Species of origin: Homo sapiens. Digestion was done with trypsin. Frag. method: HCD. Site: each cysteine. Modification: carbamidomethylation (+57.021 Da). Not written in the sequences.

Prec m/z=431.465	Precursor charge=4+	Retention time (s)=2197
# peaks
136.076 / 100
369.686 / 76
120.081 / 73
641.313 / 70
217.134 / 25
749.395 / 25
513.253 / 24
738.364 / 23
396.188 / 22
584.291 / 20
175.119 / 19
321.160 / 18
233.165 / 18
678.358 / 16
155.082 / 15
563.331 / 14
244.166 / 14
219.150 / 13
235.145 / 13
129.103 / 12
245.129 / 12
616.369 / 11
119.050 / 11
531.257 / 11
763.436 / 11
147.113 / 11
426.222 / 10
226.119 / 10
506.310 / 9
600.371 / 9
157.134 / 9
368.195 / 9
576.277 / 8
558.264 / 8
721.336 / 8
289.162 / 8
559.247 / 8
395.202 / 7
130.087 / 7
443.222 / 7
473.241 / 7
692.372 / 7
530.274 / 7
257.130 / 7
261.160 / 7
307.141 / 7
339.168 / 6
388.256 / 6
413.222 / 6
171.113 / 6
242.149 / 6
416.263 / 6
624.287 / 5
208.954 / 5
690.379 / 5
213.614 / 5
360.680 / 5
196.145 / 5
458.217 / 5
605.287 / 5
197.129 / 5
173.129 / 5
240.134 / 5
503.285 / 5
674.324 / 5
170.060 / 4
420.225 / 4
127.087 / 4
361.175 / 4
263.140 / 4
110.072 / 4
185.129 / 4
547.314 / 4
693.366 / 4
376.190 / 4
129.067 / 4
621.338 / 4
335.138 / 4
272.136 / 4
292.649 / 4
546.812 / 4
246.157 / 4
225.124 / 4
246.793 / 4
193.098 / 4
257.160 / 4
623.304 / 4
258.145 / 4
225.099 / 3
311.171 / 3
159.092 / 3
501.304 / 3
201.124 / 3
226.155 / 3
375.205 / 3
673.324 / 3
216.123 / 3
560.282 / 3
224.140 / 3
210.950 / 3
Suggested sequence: QLGGGYYVFPGASHNR
Conf.: firm
Modified residues: none | Measured neutral mass: 1721.831 Da
Matched peaks: Imm-H = 110.07, Imm-F = 120.08, PG-CO internal = 127.09, GA internal = 129.07, Imm-Y = 136.08, PG internal = 155.08, LG internal = 171.11, y1 = 175.12, y3^2+ = 213.61, FP-CO internal = 217.13, b2-H2O = 224.14, SH internal = 225.10, b2-NH3 = 225.12, PGA internal = 226.12, YV-CO internal = 235.15, b2 = 242.15, FP internal = 245.13, y7^3+ = 246.79, y4^2+ = 257.13, YV internal = 263.14, y2-NH3 = 272.14, y2 = 289.16, y5^2+ = 292.65, y6^2+ = 321.16, GGGY internal = 335.14, b4-NH3 = 339.17, y7-H2O^2+ = 360.68, y7-NH3^2+ = 361.18, y7^2+ = 369.69, b5-H2O = 395.20, b5-NH3 = 396.19, y3 = 426.22, y8^2+ = 443.22, y4 = 513.25, b6-H2O = 558.26, b6-NH3 = 559.25, b6 = 576.28, y5 = 584.29, y6-H2O = 623.30, y6-NH3 = 624.29, y6 = 641.31, b7-H2O = 721.34, y7 = 738.36